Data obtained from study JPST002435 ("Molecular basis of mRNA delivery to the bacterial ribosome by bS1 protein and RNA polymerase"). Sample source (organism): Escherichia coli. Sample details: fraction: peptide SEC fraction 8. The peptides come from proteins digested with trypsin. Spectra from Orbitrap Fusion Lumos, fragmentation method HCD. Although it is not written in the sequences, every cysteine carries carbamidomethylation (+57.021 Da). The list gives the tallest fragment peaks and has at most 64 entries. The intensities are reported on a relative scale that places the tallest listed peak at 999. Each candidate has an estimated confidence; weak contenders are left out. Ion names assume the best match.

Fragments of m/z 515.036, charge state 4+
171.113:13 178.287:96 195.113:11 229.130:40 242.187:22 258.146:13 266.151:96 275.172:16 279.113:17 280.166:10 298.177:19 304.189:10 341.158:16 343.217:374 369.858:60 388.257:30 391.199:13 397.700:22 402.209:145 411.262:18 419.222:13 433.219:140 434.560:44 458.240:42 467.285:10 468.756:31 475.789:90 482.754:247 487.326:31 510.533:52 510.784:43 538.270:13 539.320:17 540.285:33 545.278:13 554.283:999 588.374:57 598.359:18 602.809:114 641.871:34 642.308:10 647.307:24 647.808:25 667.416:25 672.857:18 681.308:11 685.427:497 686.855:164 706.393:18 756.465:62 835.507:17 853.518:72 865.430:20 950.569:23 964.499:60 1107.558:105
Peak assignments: 275.172 y2, 388.257 y3, 487.326 y4, 588.374 y5, 685.427 y6, 343.217 y6(2+), 756.465 y7, 853.518 y8, 950.569 y9, 475.789 y9(2+), 681.308 b6, 341.158 b6(2+), 397.700 b7(2+), 865.430 b8, 433.219 b8(2+), 964.499 b9, 482.754 b9(2+), 1107.558 b10, 554.283 b10(2+), 369.858 b10(3+), 602.809 b11(2+), 402.209 b11(3+), 434.560 b12(3+), 686.855 b13(2+), 458.240 b13(3+), 258.146 y2-NH3, 667.416 y6-H2O, 835.507 y8-H2O, 545.278 b10-H2O(2+), 510.533 precursor-H2O(4+), 510.784 precursor-NH3(4+), 171.113 internal AV, 195.113 internal PP, 266.151 internal PPA, 280.166 internal PTV-H2O, 298.177 internal PTV, 411.262 internal PTVL, 539.320 internal PTVLQ
Plausible peptides:
1. TGNRHDLAVE[Methyl]PPAPTVLQK, 0.90
Modifications: methylation on E10; Chemical formula: C90H149N27O28; Calculated monoisotopic mass: 2056.1065 Da; Protein's organism: Escherichia coli; Precursor neutral mass: 2056.115 Da; Order not fixed by the main ion series: T1-D6, Q18-K19